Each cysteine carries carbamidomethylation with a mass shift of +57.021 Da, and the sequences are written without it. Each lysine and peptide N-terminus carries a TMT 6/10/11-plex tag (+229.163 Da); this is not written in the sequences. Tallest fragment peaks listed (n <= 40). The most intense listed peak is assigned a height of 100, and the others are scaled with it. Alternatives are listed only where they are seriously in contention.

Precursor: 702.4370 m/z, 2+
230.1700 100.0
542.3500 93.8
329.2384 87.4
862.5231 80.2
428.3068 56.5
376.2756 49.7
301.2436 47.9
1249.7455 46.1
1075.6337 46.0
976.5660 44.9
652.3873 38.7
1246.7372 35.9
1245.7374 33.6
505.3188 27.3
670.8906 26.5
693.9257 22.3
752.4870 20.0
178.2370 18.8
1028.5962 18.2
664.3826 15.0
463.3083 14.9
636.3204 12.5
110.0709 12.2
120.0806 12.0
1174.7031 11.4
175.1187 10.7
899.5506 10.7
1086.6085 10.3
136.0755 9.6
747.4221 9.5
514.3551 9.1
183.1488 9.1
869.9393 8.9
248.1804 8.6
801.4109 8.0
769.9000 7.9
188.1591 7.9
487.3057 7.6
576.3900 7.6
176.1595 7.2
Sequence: VVNPLFEK
Confidence: 0.99
Monoisotopic mass: 1402.8590 Da
Intensity explained: 70%
Protein: 60S ribosomal protein L7a (RPL7A, A0ABI7VU21)
Species: Felis catus
Observed mass: 1402.859 Da
Peak labels:
120.08  immonium F
230.17  tag ion
301.24  a1
329.24  b1
376.28  y1
428.31  b2
487.31  y2-18
505.32  y2
514.36  a3
542.35  b3
652.39  y3
693.93  prec-17(2+)
752.49  b5
862.52  y5
899.55  b6
976.57  y6
1028.60  b7
1075.63  y7

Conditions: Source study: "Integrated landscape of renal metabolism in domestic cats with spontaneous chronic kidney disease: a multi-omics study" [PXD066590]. Material from Felis catus was analysed. The protease here was trypsin. Spectrometer: Orbitrap Fusion Lumos.